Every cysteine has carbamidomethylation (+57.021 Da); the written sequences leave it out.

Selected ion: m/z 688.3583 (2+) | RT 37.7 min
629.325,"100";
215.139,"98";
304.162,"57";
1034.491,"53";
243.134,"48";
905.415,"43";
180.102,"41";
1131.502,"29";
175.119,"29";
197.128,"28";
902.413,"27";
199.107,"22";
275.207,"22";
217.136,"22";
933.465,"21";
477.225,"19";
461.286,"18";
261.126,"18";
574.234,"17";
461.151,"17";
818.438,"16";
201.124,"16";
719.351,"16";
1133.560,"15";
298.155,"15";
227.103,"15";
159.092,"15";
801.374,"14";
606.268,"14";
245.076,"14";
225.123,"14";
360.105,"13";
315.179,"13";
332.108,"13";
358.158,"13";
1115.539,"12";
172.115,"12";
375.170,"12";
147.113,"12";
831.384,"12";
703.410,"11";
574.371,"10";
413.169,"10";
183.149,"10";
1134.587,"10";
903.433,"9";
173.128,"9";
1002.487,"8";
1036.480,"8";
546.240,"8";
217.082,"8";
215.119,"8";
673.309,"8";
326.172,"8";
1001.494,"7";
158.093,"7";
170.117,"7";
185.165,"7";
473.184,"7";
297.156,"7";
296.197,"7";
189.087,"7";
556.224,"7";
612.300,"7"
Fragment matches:
* 147.113 = y1+
* 275.207 = y2+
* 461.286 = y3+
* 574.371 = y4+
* 703.410 = y5+
* 818.438 = y6+
* 933.465 = y7+
* 243.134 = b2+
* 225.123 = b2-H2O+
* 215.139 = a2+
* 332.108 = int(TDD)
* 358.158 = int(DEL)
* 360.105 = int(DDE)
* 461.151 = int(TDDE)
* 473.184 = int(DDEL)
* 159.092 = imm. W
Sequence: ELVTDDELWKK [0.99]
Chemical formula: C62H98N14O21
Source protein: Trehalose phosphorylase (MMYC01_207158, A0A175W0C2)
Location: 753-763
Taxon: Madurella mycetomatis
Neutral mass: 1374.702 Da
Peptide ends: one end was not made by the enzyme

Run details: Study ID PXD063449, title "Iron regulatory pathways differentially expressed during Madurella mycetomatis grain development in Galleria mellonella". Sampled organism(s): Madurella mycetomatis. The protease used was trypsin. Fragmentation was carried out by HCD, with Q Exactive as the instrument.